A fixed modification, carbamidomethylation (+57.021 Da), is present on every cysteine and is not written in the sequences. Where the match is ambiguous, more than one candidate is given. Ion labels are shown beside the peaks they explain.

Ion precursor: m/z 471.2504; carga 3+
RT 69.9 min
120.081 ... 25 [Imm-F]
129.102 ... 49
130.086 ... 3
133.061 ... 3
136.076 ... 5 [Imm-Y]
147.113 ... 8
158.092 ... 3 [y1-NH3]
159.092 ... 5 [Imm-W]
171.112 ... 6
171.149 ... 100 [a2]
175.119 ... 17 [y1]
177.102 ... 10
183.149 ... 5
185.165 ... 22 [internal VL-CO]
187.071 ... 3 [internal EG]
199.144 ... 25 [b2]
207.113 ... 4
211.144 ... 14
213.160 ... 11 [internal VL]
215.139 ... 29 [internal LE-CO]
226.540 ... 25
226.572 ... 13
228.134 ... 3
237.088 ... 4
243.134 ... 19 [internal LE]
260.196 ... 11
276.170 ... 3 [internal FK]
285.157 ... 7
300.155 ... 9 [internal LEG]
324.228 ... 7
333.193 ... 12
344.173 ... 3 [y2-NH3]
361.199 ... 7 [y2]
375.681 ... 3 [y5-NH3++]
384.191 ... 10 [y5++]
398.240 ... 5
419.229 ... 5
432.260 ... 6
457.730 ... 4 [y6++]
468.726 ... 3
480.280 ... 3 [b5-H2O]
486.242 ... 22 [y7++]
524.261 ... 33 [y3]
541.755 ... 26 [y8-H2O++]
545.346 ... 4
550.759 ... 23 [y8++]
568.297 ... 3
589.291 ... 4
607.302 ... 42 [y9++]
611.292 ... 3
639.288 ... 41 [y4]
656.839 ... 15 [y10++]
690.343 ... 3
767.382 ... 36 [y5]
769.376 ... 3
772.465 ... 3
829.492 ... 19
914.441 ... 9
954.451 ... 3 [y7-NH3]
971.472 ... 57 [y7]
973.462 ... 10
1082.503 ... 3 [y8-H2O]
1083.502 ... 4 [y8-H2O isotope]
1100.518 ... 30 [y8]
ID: VVLEGFKDYWR
Match probability: 99%
Modifications: none
Molecular formula: C68H98N16O17
Monoisotopic mass: 1410.7296 Da
Cleavages seen: 10 of 10
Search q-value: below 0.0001
Protein: ABC-type dipeptide transport system, periplasmic component (Ferpe_2007, H9UEW1)
Protein positions: 269-279
Observed mass: 1410.729 Da
Order taken from the database: none
Likely interfering peptide: IGNLIVWK, charge 2, m/z 471.79; its peaks: y1 147.113, b2 171.112, b3 285.157, y2 333.193, b4 398.240, y3 432.260, y4 545.346, y7 829.492

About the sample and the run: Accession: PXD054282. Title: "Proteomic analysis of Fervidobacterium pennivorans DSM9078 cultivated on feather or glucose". The sample derives from Fervidobacterium pennivorans DSM 9078. Recorded for this sample: strain: DSM 9078; genome: CP003260. The peptides come from proteins digested with trypsin. Run on Orbitrap Exploris 480.